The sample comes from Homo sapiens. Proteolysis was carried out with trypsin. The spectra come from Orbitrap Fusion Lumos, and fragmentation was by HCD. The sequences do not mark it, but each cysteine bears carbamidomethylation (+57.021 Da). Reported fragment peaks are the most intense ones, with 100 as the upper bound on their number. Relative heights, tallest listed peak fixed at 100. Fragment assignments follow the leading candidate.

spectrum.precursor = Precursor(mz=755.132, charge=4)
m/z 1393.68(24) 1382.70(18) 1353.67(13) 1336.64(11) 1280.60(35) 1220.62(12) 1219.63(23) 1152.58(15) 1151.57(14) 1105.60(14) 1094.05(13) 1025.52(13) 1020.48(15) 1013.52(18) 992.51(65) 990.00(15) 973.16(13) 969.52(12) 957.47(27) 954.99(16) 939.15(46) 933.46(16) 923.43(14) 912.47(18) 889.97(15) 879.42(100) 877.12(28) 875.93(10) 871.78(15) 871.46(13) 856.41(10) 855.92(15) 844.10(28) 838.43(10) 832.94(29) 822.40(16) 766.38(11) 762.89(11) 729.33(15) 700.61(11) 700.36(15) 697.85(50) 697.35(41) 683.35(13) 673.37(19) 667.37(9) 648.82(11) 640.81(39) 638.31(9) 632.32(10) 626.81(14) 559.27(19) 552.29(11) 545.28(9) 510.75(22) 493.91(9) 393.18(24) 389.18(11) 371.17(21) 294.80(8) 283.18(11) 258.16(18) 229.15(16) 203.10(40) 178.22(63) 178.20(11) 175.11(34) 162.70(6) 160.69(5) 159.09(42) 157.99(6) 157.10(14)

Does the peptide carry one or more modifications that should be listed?
Yes, the peptide has a diglycine remnant of ubiquitin on K6.

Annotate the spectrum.
879.42 (y8), 992.51 (y9), 939.15 (y24^3), 159.09 (imm W), 203.10 (b2), 175.11 (a2), 832.94 (y15^2), 877.12 (y23^3), 844.10 (y22^3), 393.18 (y3), 1219.63 (y11), 371.17 (b3-18), 1013.52 (b17^2), 1382.70 (y12), 822.40 (y7), 889.97 (y16^2), 990.00 (y18^2), 1105.60 (y10), 683.35 (y12-17^2), 1094.05 (y20^2), 1353.67 (b11), 1025.52 (y19^2), 1336.64 (b11-17), 389.18 (b3), 766.38 (b20^3), 283.18 (PGK internal), 638.31 (b16^3)

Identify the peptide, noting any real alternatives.
#1 TTWVTK(+114.04)HAAENPGKYNILGTNTIMDK: firm, 99%

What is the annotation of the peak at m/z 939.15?
That peak, m/z 939.15, is y24^3: the last 24 residues (WVTKHAAENPGKYNILGTNTIMDK), charge 3+.

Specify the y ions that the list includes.
y3, y7, y8, y9, y10, y11, y12, y15, y16, y18, y19, y20, y22, y23 and y24.

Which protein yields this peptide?
Heterogeneous nuclear ribonucleoprotein U (HNRNPU, Q00839), residues 511 to 536.